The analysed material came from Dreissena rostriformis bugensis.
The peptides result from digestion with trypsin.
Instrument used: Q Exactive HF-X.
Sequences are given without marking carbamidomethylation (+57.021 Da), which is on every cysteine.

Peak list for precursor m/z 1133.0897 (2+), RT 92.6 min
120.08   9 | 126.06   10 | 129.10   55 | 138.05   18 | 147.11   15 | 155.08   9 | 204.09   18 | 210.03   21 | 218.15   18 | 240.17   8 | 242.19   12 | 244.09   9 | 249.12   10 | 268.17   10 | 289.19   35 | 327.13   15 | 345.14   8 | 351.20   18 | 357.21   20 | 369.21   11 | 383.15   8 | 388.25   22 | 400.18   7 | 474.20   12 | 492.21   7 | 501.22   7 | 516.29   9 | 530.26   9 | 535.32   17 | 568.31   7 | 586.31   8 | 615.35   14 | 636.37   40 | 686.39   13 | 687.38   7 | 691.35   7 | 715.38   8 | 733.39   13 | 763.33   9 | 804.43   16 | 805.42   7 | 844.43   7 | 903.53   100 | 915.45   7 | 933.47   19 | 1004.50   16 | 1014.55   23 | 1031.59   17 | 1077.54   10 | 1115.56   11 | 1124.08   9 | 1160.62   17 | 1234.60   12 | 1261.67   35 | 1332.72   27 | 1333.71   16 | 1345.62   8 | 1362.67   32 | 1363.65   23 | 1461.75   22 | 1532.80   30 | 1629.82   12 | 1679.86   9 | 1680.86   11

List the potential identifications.
1. IKDQTFAEATEQPGITFVAAK: 99%

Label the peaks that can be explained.
imm F at 120.08; y1-H2O at 129.10; y1 at 147.11; int PG at 155.08; y2 at 218.15; b2 at 242.19; int DQ at 244.09; int TF at 249.12; int PGI at 268.17; y3 at 289.19; int DQT-H2O at 327.13; int DQT at 345.14; b3 at 357.21; int PGIT at 369.21; y4 at 388.25; int DQTF at 492.21; y10²⁺ at 516.29; y5 at 535.32; b5-H2O at 568.31; b5 at 586.31; int PGITFV at 615.35; y6 at 636.37; b6-H2O at 715.38; b6 at 733.39; b7 at 804.43; y9 at 903.53; b8-H2O at 915.45; b8 at 933.47; b9 at 1004.50; y10-NH3 at 1014.55; y10 at 1031.59; precursor-H2O²⁺ at 1124.08; y11 at 1160.62; b11 at 1234.60; y12 at 1261.67; y13 at 1332.72; b12-NH3 at 1345.62; b12 at 1362.67; y14 at 1461.75; y15 at 1532.80; b15 at 1629.82; y16 at 1679.86; y16 13C at 1680.86

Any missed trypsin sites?
1 left uncut: after K2.